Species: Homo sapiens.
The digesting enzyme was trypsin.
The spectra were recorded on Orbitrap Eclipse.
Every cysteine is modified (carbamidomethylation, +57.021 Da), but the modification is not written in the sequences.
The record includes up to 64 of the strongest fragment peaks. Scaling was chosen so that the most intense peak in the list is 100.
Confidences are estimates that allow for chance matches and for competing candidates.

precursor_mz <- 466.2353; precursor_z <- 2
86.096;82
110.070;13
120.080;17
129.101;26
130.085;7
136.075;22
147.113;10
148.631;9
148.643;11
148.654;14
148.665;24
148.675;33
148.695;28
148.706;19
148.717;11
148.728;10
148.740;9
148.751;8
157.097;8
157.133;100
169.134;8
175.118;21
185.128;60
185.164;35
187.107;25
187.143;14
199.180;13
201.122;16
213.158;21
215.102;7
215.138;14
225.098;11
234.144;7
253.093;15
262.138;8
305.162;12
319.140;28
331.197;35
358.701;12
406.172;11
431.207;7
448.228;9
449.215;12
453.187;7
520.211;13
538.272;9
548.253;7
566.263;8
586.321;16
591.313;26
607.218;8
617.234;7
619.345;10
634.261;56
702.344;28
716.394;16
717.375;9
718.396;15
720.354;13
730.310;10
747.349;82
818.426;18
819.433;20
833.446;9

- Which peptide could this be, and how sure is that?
  1. ALLNNSHY - high

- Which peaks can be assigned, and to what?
  immonium L/I at 86.096 | immonium H at 110.070 | immonium Y at 136.075 | a2 at 157.133 | b2 at 185.128 | y2 at 319.140 | y3 at 406.172 | NNSH internal at 453.187 | y4 at 520.211 | y5-NH3 at 617.234 | y5 at 634.261 | y6-NH3 at 730.310 | y6 at 747.349

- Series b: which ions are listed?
  b2.

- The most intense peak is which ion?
  The identity of the m/z 157.133 peak is a2: the first 2 residues (AL), charge 1+, minus CO.